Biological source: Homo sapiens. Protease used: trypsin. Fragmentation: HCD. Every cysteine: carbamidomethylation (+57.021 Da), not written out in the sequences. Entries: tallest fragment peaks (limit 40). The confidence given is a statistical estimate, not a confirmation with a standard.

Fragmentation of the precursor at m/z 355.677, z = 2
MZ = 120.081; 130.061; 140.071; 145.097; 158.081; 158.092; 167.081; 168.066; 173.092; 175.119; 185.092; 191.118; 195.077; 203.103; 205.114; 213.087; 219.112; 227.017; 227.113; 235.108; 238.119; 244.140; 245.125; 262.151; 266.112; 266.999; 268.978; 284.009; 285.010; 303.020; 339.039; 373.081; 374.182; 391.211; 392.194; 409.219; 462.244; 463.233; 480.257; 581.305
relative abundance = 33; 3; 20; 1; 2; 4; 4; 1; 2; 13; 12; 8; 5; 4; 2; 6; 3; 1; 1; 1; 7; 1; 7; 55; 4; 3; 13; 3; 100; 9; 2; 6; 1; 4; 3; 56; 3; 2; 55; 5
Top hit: ETAFSR
Confidence: 99%
Mods: none; Elemental formula: C30H47N9O11; Calculated mass: 709.3395 Da; Source protein: Stabilizer of axonemal microtubules 4 (SAXO4, Q7Z5V6)
Interpreted peaks: y3 409.22, y2 262.15, y4 480.26, F immonium 120.08, y1 175.12, int. AF-CO 191.12, y2-NH3 245.13, b2-H2O 213.09, y5 581.31, y3-H2O 391.21, y1-NH3 158.09, a2 203.10, y3-NH3 392.19, int. AF 219.11, y4-H2O 462.24, y4-NH3 463.23, int. TA 173.09, int. TA-CO 145.10, int. FS 235.11, y2-H2O 244.14